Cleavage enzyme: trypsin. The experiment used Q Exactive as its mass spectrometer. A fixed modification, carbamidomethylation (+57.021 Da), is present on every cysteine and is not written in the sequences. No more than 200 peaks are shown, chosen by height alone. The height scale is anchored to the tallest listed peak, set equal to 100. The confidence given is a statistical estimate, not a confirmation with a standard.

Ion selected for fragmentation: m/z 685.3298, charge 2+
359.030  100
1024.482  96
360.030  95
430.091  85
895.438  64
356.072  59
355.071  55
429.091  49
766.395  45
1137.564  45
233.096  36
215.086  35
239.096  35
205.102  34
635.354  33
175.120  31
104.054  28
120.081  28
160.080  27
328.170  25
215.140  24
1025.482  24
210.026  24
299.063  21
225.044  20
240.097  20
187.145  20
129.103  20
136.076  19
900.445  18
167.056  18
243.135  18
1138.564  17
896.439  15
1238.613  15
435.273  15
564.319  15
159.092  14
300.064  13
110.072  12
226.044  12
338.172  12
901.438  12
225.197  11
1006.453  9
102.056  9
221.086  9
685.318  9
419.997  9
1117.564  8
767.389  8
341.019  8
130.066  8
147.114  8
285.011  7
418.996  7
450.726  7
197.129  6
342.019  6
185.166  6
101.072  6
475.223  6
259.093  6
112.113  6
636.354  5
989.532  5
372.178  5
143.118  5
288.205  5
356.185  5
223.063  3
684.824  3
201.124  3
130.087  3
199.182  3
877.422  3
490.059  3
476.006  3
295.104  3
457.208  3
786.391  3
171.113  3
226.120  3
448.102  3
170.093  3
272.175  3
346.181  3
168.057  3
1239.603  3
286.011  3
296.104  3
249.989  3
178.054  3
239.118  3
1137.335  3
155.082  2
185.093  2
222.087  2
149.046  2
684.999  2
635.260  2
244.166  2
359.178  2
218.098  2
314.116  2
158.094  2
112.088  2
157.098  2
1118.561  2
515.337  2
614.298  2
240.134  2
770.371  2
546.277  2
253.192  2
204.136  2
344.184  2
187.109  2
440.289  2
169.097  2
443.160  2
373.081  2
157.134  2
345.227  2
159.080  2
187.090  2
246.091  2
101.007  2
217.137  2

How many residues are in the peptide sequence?
11 residues in total.

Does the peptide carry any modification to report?
The answer is no.

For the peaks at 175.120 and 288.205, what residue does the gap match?
Observed difference: 113.085. Matching residue: leucine or isoleucine (L/I). Residue mass: 113.084.

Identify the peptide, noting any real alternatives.
MTIEEMAEFIR
Confidence: 99%
Also possible: n/a

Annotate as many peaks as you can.
y1 = 175.120 | y2 = 288.205 | y3 = 435.273 | y4 = 564.319 | y5 = 635.354 | y6 = 766.395 | y7 = 895.438 | y8 = 1024.482 | y9 = 1137.564 | y10 = 1238.613 | b2 = 233.096 | b3 = 346.181 | b4 = 475.223 | y1-NH3 = 158.094 | y7-H2O = 877.422 | b2-H2O = 215.086 | b3-H2O = 328.170 | b4-H2O = 457.208 | a2 = 205.102 | int TIE = 344.184 | int IEE = 372.178 | E immonium = 102.056 | M immonium = 104.054 | R-NH3 immonium = 112.088 | F immonium = 120.081 | y5 iso1 = 636.354 | y7 iso1 = 896.439 | y8 iso1 = 1025.482 | y9 iso1 = 1138.564

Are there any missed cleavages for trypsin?
There are none.

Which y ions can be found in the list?
y1, y2, y3, y4, y5, y6, y7, y8, y9 and y10.

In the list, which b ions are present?
b2, b3 and b4.